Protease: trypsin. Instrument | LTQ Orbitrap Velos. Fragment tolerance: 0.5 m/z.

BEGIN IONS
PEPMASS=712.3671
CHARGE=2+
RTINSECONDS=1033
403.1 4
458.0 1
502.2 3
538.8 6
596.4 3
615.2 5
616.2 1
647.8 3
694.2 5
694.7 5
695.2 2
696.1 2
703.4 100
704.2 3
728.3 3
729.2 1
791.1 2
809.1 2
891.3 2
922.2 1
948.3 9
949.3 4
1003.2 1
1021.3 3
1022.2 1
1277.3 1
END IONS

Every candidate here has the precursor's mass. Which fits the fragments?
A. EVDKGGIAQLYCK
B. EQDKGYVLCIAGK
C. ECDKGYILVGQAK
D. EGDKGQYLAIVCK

Option C, ECDKGYILVGQAK. b and y ions matched to peaks: 2 for A, 3 for B, 14 for C and 5 for D.

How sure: 99%
Marked peaks: y4 (403.1), b4-H2O (458.0), y5 (502.2), y10 2+ (538.8), y11 2+ (596.4), y6 (615.2), y6 M+1 (616.2), y12 2+ (647.8), b6 (696.1), prec-H2O 2+ (703.4), y7 (728.3), y7 M+1 (729.2), b7-H2O (791.1), b7 (809.1), y9 (948.3), y9 M+1 (949.3), b9 (1021.3), b9 M+1 (1022.2)